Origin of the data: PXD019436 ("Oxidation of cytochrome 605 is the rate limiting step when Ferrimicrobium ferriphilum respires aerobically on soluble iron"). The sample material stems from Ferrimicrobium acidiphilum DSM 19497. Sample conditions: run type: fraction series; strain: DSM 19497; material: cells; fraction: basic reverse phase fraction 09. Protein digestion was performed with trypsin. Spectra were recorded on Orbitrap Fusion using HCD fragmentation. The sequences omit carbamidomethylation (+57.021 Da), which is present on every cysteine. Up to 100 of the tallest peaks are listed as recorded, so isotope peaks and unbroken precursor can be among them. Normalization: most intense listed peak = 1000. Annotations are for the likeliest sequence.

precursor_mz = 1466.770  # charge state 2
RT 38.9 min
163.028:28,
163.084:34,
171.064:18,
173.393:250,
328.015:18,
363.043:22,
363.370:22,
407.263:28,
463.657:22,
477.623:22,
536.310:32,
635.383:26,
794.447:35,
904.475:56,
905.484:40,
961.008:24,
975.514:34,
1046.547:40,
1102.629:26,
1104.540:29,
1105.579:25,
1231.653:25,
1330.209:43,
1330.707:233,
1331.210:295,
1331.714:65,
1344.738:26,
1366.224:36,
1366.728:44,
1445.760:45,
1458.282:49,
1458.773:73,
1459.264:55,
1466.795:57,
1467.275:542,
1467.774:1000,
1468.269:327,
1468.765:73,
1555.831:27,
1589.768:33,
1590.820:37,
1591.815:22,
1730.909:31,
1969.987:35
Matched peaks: 1458.77 prec-NH3 2+ iso1, 904.48 y8, 1459.26 prec-NH3 2+ iso2, 1458.28 prec-NH3 2+, 1330.21 y25 2+, 905.48 y8 iso1, 794.45 b8, 975.51 y9, 536.31 y4, 1104.54 y10, 407.26 y3, 635.38 y5
Proposed sequence: TTAPPNLVLGHEITGEVVEAGPDVEFIK
Confidence: very likely
Other contenders: -
Modifications: none
Observed mass: 2931.525 Da
Residues the ladder does not order: T1-A3, P4-V8, L9-V18, G21-D23, F26-K28